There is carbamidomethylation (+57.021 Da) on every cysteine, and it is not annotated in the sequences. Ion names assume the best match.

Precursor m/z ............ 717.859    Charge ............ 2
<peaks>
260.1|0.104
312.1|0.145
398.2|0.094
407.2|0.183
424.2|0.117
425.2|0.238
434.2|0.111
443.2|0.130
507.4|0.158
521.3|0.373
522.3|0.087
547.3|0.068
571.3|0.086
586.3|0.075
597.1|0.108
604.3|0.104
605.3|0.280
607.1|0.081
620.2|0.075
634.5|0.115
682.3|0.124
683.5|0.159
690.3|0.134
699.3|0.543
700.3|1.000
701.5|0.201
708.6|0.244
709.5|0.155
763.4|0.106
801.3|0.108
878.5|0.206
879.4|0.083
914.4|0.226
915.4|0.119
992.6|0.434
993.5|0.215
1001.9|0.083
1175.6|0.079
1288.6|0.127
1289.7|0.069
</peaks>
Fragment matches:
| m/z | ion |
|---|---|
| 260.1 | y2 +LK |
| 407.2 | y3 +F |
| 521.3 | y4 +N |
| 634.5 | y5 +I |
| 763.4 | y6 +E |
| 878.5 | y7 +D |
| 992.6 | y8 +N |
| 597.1 | y10++ +SL |
| 443.2 | b4 |
| 801.3 | b7 +NDE |
| 914.4 | b8 +I |
| 1288.6 | b11 +NFL |
| 312.1 | b3-H2O |
| 425.2 | b4-H2O |
| 522.3 | y4 M+1 |
| 879.4 | y7 M+1 |
| 915.4 | b8 M+1 |
| 993.5 | y8 M+1 |
Putative IDs:
  (+27.99)-VDSLNDEINFLK (leaning)
  VDS(+27.99)LNDEINFLK (doubtful)

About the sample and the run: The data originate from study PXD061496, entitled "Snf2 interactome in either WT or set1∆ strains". The biological source of the sample is Saccharomyces cerevisiae. Recorded for this sample: material: Snf2-GFP affinity purification; extract: GFP nanobody pull-down, in-gel trypsin digest. The protein sample was treated with trypsin for digestion. Instrument of acquisition: Orbitrap Fusion. The fragment scans are low resolution (about ±0.5 m/z).